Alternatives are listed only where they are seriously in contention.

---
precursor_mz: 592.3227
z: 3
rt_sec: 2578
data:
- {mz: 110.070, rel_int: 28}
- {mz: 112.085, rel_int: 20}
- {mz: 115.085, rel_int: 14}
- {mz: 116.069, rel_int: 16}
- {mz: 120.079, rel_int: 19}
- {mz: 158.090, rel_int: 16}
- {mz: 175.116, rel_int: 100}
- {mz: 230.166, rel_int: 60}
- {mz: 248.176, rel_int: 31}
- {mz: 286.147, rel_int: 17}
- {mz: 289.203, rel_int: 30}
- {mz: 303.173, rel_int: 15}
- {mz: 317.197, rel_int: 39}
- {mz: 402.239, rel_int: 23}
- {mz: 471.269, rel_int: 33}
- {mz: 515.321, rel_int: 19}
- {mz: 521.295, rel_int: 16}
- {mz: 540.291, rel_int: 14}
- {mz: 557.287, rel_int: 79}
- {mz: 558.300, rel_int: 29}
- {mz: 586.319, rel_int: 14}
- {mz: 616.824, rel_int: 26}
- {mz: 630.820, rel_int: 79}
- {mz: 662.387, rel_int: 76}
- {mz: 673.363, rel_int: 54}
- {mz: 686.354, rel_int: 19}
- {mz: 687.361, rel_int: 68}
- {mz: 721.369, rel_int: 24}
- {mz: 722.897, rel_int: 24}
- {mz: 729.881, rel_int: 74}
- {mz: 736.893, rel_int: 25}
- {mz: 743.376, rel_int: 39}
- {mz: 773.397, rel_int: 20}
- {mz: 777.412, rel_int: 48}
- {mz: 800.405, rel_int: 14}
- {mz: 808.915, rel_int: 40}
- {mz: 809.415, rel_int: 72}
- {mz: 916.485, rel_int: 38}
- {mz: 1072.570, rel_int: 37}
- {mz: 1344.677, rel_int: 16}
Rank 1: (+229.16)-SPGSQGVRDFIVQR
Match confidence: 0.99
Calculated monoisotopic mass: 1773.9689 Da
Precursor mass error: -12.7 ppm
Bonds covered: 11 of 13
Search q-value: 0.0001
Residues whose order the peaks leave open: P2-G3, V7-R8
Fragment matches: 112.085 is imm. R-NH3; 120.079 is imm. F; 158.090 is y1-NH3; 175.116 is y1; 230.166 is whole tag; 286.147 is y2-NH3; 289.203 is a1; 303.173 is y2; 317.197 is b1; 402.239 is y3; 471.269 is b3; 515.321 is y4; 540.291 is b4-H2O; 557.287 is b9++; 558.300 is b4; 586.319 is prec-H2O+++; 630.820 is b10++; 662.387 is y5; 686.354 is b5; 687.361 is b11++; 721.369 is y13-NH3++; 729.881 is y13++; 736.893 is b12++; 743.376 is b6; 777.412 is y6; 916.485 is y7-NH3; 1072.570 is y9-NH3; 1344.677 is y12-NH3

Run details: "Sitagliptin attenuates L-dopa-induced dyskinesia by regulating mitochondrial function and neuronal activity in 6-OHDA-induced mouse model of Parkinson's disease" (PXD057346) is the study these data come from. organism=Mus musculus. Experimental condition: run type: fraction series; material: striatum; mixed conditions: vehicle + L-dopa and sitagliptin + L-dopa; fraction: fraction 01. Digest: trypsin. Note that the data were acquired on Orbitrap Exploris 240 with HCD fragmentation.